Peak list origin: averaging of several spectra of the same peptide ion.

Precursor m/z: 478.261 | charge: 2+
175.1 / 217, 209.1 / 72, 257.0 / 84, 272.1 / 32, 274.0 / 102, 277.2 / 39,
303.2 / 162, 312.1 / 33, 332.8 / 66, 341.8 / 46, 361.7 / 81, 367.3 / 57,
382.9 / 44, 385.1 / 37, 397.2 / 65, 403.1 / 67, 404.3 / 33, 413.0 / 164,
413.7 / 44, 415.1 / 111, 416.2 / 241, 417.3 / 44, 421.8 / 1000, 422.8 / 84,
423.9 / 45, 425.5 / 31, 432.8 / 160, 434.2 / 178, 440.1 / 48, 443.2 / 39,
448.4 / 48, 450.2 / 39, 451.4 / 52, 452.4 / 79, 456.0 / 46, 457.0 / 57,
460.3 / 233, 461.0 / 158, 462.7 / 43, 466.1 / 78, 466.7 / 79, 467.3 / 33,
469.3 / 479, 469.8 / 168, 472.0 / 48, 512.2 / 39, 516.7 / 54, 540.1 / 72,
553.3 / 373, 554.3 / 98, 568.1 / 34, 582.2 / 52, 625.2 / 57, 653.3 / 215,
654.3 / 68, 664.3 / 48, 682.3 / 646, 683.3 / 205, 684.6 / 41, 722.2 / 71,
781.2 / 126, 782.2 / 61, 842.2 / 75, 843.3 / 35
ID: IC(+57.02)EHLKR
P(correct): 99%
Close rivals: n/a
Molecular formula: C40H70N14O11S
Calculated mass: 954.5069 Da
Explained intensity: 57%
Bonds covered: 6 of 6
Stretches of unproven order: none
Annotation: 175.1 = y1+, 303.2 = y2+, 416.2 = y3+, 553.3 = y4+, 682.3 = y5+, 421.8 = y6++, 274.0 = b2+, 403.1 = b3+, 540.1 = b4+, 653.3 = b5+, 781.2 = b6+, 664.3 = y5-H2O+, 385.1 = b3-H2O+, 469.3 = parent-H2O++, 417.3 = y3+ isotope, 554.3 = y4+ isotope, 654.3 = b5+ isotope, 683.3 = y5+ isotope, 782.2 = b6+ isotope

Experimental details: The sample analysed here came from Escherichia coli. MS/MS fragmentation: CID. Fragment tolerance: 0.5 m/z.